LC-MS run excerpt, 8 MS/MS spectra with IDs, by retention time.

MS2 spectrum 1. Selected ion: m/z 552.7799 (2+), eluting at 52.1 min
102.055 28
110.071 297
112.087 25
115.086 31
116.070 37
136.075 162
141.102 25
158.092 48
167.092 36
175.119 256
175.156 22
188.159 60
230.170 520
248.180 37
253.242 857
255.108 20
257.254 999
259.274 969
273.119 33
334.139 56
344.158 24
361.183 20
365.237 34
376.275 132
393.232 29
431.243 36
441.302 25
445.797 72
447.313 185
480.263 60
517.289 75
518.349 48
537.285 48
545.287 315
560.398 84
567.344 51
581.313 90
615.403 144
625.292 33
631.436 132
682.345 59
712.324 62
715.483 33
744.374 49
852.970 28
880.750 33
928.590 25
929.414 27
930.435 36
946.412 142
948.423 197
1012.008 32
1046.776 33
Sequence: [TMT6plex]-YSTYADR
Estimated probability: 90%
Matched intensity: 21%
Assigned peaks: y1 at 175.119; y3 at 361.183; y5 at 625.292; y6 at 712.324; b1 at 393.232; b2 at 480.263; b3 at 581.313; b4 at 744.374; b6 at 930.435; y1-NH3 at 158.092; y2-NH3 at 273.119; y3-NH3 at 344.158; a1 at 365.237; immonium R-NH3 at 112.087; immonium Y at 136.075; tag ion at 230.170

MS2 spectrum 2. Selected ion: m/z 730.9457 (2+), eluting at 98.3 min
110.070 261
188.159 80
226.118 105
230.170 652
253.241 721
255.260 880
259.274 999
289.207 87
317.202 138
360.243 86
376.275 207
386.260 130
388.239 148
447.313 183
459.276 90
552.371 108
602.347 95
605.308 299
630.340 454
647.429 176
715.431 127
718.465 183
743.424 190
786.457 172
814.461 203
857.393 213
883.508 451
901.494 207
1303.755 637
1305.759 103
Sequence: [TMT6plex]-SAAGNIASIAK[TMT6plex]
Estimated probability: 99%
Matched intensity: 38%
Assigned peaks: y1 at 376.275; y2 at 447.313; y4 at 647.429; y5 at 718.465; b1 at 317.202; b2 at 388.239; b3 at 459.276; b5 at 630.340; b6 at 743.424; b7 at 814.461; b8 at 901.494; a1 at 289.207; a2 at 360.243; a5 at 602.347; a6 at 715.431; tag ion at 230.170

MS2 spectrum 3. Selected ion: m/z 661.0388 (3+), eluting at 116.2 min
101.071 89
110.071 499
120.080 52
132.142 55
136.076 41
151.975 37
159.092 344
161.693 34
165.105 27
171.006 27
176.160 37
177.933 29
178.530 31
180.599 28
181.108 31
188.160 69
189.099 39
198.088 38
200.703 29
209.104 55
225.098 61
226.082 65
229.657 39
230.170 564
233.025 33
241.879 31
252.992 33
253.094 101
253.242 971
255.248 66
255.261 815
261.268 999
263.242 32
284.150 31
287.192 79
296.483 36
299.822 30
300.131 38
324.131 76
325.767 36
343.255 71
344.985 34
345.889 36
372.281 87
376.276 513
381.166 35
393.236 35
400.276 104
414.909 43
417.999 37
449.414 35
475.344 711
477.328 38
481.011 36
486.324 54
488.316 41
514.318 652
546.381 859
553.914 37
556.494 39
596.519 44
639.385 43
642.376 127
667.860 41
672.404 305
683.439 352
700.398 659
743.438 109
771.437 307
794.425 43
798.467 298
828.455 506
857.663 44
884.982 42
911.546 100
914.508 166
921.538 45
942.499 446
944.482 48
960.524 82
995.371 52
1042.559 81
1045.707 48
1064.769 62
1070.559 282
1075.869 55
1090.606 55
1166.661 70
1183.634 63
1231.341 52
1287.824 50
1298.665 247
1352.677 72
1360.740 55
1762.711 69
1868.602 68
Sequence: [TMT6plex]-GLNWAGNQIDHAVK[TMT6plex]
Estimated probability: 99%
Matched intensity: 61%
Assigned peaks: y1 at 376.276; y2 at 475.344; y3 at 546.381; y4 at 683.439; y5 at 798.467; y6 at 911.546; b1 at 287.192; b2 at 400.276; b3 at 514.318; b4 at 700.398; b5 at 771.437; b6 at 828.455; b7 at 942.499; b8 at 1070.559; b9 at 1183.634; b10 at 1298.665; a2 at 372.281; a3 at 486.324; a4 at 672.404; a5 at 743.438; a7 at 914.508; a8 at 1042.559; HA-CO internal at 181.108; HA internal at 209.104; DH-CO internal at 225.098; DH internal at 253.094; GNQ internal at 300.131; DHA internal at 324.131; immonium Q at 101.071; immonium H at 110.071; immonium W at 159.092; tag ion at 230.170

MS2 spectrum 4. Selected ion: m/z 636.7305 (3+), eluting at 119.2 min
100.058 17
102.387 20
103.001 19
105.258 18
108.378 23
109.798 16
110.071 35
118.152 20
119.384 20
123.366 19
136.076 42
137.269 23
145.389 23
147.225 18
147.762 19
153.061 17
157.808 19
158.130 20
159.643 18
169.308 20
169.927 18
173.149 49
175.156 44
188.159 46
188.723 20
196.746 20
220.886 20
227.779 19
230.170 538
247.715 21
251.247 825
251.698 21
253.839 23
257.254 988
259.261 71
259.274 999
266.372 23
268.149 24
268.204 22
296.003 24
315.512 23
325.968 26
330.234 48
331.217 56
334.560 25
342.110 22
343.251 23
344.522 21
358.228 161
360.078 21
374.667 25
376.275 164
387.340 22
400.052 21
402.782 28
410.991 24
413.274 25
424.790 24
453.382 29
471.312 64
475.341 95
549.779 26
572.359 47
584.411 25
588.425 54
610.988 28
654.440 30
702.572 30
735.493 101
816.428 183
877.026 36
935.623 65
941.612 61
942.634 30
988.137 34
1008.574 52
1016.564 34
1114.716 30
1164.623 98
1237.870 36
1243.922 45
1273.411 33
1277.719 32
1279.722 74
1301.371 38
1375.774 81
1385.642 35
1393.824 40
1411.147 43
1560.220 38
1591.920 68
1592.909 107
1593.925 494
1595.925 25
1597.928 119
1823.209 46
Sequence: [TMT6plex]-QLTEDK[TMT6plex]FIVK[TMT6plex]
Estimated probability: 90%
Matched intensity: 19%
Assigned peaks: y1 at 376.275; y2 at 475.341; y3 at 588.425; y4 at 735.493; b1 at 358.228; b2 at 471.312; b3 at 572.359; b5 at 816.428; a1 at 330.234; tag ion at 230.170

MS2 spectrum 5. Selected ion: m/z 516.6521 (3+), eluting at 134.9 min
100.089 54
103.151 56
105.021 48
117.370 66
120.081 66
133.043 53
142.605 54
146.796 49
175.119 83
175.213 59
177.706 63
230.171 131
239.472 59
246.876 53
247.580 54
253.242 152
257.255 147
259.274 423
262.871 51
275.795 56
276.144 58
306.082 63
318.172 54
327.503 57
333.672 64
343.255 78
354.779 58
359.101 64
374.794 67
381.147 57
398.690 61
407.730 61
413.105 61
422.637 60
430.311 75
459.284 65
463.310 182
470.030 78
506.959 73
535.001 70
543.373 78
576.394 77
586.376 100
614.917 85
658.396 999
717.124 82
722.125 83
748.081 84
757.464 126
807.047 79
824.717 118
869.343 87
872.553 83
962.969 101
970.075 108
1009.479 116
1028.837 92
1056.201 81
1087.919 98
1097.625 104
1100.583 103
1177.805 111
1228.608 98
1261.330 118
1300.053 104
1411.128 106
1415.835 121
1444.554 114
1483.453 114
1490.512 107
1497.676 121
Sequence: [TMT6plex]-LVTDVTNLSK[TMT6plex]
Estimated probability: 99%
Matched intensity: 24%
Assigned peaks: y2 at 463.310; y3 at 576.394; b1 at 343.255; b3 at 543.373; b4 at 658.396; b5 at 757.464; y6-H2O at 872.553; tag ion at 230.171

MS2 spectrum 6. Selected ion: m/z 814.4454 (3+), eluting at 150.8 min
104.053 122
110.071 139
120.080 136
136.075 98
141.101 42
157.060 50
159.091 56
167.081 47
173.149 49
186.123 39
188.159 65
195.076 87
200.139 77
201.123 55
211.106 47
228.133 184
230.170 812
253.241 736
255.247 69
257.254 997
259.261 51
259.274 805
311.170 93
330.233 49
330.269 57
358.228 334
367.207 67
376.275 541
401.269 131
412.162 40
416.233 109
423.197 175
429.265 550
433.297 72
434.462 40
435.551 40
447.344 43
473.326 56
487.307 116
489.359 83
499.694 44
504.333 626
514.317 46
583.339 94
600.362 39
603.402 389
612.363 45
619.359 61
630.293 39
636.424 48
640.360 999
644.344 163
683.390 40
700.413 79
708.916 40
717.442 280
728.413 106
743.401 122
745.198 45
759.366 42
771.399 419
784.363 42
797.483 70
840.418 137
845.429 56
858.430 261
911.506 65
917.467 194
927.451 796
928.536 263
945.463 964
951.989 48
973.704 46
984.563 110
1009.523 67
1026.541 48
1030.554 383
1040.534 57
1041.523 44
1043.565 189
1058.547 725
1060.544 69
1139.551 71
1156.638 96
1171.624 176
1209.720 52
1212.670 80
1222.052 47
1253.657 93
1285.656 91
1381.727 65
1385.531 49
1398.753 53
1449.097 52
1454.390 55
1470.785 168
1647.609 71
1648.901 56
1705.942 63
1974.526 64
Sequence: [TMT6plex]-QAPGGMSSLINLDNPNVQK[TMT6plex]
Estimated probability: 99%
Matched intensity: 63%
Assigned peaks: y1 at 376.275; y2 at 504.333; y3 at 603.402; y4 at 717.442; y6 at 928.536; y7 at 1043.565; y8 at 1156.638; b1 at 358.228; b2 at 429.265; b4 at 583.339; b5 at 640.360; b6 at 771.399; b7 at 858.430; b8 at 945.463; b9 at 1058.547; b10 at 1171.624; b12 at 1398.753; y2-NH3 at 487.307; y4-NH3 at 700.413; y6-NH3 at 911.506; y7-NH3 at 1026.541; y9-NH3 at 1253.657; y10-H2O^2 at 683.390; b7-H2O at 840.418; b8-H2O at 927.451; b9-H2O at 1040.534; b9-NH3 at 1041.523; b12-NH3 at 1381.727; a1 at 330.233; a2 at 401.269; a5 at 612.363; a6 at 743.401; a8 at 917.467; a9 at 1030.554; IN-CO internal at 200.139; SL internal at 201.123; IN internal at 228.133; PNV internal at 311.170; immonium M at 104.053; tag ion at 230.170

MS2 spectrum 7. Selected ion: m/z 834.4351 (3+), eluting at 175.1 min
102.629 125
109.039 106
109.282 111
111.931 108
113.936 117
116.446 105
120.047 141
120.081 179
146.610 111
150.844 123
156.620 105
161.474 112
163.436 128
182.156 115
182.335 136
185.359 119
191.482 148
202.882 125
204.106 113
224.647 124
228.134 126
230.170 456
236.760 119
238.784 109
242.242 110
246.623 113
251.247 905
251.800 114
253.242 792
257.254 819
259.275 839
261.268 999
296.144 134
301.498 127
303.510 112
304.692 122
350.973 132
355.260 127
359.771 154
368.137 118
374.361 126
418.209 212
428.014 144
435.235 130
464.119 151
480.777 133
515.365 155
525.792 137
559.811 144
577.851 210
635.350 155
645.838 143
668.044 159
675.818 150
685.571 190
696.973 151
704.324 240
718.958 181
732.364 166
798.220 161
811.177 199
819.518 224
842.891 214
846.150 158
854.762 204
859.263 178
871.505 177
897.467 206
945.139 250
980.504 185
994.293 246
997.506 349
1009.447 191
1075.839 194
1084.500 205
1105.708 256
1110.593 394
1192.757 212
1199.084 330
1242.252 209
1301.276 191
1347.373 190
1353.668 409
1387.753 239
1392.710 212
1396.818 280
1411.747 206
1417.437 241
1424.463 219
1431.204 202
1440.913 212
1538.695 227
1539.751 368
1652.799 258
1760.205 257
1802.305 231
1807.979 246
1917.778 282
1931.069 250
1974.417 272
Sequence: [TMT6plex]-MK[TMT6plex]EDWENITFNLSPYR
Estimated probability: 90%
Matched intensity: 14%
Assigned peaks: y3 at 435.235; y5 at 635.350; y8 at 997.506; y9 at 1110.593; y11 at 1353.668; y12 at 1539.751; y3-NH3 at 418.209; y6-NH3 at 732.364; a3 at 819.518; immonium F at 120.081; tag ion at 230.170

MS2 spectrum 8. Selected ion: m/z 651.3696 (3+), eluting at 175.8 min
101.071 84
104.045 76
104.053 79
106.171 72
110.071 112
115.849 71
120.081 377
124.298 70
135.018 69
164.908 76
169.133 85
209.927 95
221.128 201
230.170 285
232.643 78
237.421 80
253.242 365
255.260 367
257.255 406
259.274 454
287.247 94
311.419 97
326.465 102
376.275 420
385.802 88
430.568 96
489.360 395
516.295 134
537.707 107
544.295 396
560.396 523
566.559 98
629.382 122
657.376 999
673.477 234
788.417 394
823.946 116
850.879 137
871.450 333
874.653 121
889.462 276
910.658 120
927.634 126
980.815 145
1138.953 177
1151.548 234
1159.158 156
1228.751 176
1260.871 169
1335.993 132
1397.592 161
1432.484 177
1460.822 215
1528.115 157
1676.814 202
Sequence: [TMT6plex]-AGGEIMTFDQLALK[TMT6plex]
Estimated probability: 99%
Matched intensity: 47%
Assigned peaks: y1 at 376.275; y2 at 489.360; y3 at 560.396; y4 at 673.477; b4 at 544.295; b5 at 657.376; b6 at 788.417; b7 at 889.462; b9 at 1151.548; b7-H2O at 871.450; a4 at 516.295; a5 at 629.382; immonium Q at 101.071; immonium M at 104.053; immonium F at 120.081; tag ion at 230.170

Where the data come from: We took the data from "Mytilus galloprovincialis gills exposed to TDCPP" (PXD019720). The sample was obtained from Mytilus galloprovincialis. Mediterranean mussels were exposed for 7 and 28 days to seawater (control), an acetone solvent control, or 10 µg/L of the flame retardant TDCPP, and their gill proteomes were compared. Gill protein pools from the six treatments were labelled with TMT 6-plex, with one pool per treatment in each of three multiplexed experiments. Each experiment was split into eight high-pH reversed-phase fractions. Recorded for this sample: run type: fraction series; material: gills; mixed conditions: control, solvent control (acetone) and TDCPP 10 µg/L at 7 and 28 days; extract: high pH reversed-phase peptide fraction; fraction: fraction 6. The proteins underwent trypsin digestion. The mass spectrometer was LTQ Orbitrap Elite.